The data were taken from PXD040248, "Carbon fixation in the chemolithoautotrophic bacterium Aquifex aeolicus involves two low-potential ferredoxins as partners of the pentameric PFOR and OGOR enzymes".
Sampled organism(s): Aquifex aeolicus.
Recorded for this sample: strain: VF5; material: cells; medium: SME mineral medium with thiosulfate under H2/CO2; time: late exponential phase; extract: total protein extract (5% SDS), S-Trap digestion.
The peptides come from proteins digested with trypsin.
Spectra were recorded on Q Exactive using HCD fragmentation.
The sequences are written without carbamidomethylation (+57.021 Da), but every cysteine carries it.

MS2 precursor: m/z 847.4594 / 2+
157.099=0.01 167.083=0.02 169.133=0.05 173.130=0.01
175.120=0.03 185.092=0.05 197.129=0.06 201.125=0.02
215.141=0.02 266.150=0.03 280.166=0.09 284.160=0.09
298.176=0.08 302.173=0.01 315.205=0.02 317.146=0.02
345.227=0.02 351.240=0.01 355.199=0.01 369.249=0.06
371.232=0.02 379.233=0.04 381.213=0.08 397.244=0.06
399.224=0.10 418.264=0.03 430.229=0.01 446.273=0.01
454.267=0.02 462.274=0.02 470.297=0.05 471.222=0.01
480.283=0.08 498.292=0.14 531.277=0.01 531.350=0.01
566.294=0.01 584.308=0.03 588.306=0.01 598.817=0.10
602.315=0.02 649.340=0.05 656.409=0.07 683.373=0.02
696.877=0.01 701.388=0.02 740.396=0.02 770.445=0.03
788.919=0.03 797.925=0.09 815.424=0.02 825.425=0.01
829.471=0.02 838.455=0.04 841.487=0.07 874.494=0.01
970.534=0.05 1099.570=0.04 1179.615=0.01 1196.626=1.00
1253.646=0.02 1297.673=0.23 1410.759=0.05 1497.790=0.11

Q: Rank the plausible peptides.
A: VPSLTPEEANPLTAVR [99%]

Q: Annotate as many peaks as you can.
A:
157.099 internal PS-CO
167.083 internal PS-H2O
169.133 a2
173.130 internal SL-CO
175.120 y1
185.092 internal PS
197.129 b2
201.125 internal SL
215.141 internal LT
266.150 b3-H2O
280.166 internal PSL-H2O
284.160 b3
298.176 internal PSL
302.173 internal SLT
345.227 y3
369.249 a4
379.233 b4-H2O
397.244 b4
399.224 internal PSLT
446.273 y4
470.297 a5
480.283 b5-H2O
498.292 b5
598.817 y11^2
649.340 y12^2
656.409 y6
696.877 y13-H2O^2
740.396 y14-H2O^2
770.445 y7
788.919 y15-H2O^2
797.925 y15^2
838.455 precursor-H2O^2
841.487 y8
970.534 y9
1099.570 y10
1196.626 y11
1297.673 y12
1410.759 y13
1497.790 y14

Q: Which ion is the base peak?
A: mz=1196.626; ion=y11; description=the last 11 residues (PEEANPLTAVR), charge 1+

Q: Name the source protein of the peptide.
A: Signal peptidase I (lepB, O67088), residues 220 to 235.

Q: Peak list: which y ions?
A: y1, y3, y4, y6, y7, y8, y9, y10, y11, y12, y13, y14 and y15.